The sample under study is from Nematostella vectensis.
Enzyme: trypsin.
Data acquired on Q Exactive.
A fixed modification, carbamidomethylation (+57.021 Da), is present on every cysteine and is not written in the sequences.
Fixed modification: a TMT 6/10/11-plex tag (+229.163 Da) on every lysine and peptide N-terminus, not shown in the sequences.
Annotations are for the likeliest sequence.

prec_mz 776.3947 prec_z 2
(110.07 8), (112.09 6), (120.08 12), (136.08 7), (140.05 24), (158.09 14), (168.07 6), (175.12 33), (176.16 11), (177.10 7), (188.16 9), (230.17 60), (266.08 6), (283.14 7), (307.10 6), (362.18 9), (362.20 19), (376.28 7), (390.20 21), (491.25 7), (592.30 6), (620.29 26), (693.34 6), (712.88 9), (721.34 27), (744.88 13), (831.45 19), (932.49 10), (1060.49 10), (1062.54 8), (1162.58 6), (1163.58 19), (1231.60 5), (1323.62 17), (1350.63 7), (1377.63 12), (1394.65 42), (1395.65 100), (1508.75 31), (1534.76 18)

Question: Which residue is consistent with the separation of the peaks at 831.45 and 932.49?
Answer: A difference of 101.04 is observed; it matches threonine (T), residue mass 101.05.

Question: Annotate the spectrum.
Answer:
175.12: y1+
831.45: y8+
932.49: y9+
1162.58: y11+
390.20: b1+
491.25: b2+
620.29: b3+
721.34: b4+
1060.49: b8+
158.09: y1-NH3+
362.18: y3-NH3+
362.20: a1+
592.30: a3+
693.34: a4+
283.14: int PGQ
112.09: imm R-NH3
120.08: imm F
230.17: whole tag

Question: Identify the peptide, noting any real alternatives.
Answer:
#1 CTETPGQGLGFR (99%)